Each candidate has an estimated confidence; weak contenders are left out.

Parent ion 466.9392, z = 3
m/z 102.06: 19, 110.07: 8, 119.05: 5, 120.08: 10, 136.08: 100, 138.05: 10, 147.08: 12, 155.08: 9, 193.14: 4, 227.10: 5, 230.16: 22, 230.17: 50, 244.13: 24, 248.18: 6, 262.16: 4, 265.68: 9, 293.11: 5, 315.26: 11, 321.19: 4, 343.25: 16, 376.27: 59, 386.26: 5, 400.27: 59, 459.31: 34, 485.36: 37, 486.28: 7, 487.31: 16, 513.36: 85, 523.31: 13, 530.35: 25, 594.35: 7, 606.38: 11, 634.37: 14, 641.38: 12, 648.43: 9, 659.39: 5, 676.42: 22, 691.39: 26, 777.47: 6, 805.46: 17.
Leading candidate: (+229.16)-LGIYEAM(+15.99)K(+229.16), 99%
PTMs: a TMT 6/10/11-plex tag on the N-terminus, oxidation on M7 and a TMT 6/10/11-plex tag on K8; Calculated mass: 1397.7994 Da; Mass error: -2.6 ppm; Share of listed intensity explained: 75%; Bond coverage: 7 of 7; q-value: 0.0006; From protein: Desmoplakin (Dsp, E9Q557); Observed mass: 1397.796 Da
Peak identities: 102.06 -> immonium E | 136.08 -> immonium Y | 230.16 -> y2-CH4SO^2 | 230.17 -> intact tag | 262.16 -> y2^2 | 293.11 -> int(YE) | 315.26 -> a1 | 343.25 -> b1 | 376.27 -> y1 | 400.27 -> b2 | 459.31 -> y2-CH4SO | 485.36 -> a3 | 513.36 -> b3 | 523.31 -> y2 | 530.35 -> y3-CH4SO | 594.35 -> y3 | 648.43 -> a4 | 659.39 -> y4-CH4SO | 676.42 -> b4 | 777.47 -> a5 | 805.46 -> b5

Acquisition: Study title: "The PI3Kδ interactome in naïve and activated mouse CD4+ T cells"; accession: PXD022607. Source species: Mus musculus. Conditions of this sample: material: CD4+ T cell blasts; extract: streptavidin affinity purification; mixed: p110δ-AviTag vs control pull-down, unstimulated vs TCR-stimulated. The digesting enzyme was trypsin. Run on Q Exactive Plus, fragmented with HCD.